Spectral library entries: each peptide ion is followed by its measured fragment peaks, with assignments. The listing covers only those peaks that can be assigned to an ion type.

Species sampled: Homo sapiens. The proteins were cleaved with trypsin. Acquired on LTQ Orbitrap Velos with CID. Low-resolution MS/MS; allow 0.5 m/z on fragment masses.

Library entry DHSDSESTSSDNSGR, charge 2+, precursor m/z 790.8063
253.12 24 b2
433.39 21 y4
635.52 21 y6
653.22 15 b6-H2O
671.28 20 b6
722.46 29 y7
733.56 28 y14++
758.26 48 b7
781.97 100 p-H2O++
823.53 36 y8
910.55 49 y9
1126.60 16 y11
1241.73 36 y12
1310.60 19 y13-H2O
1328.63 47 y13
1329.58 43 y13 isotope
Probability: 99%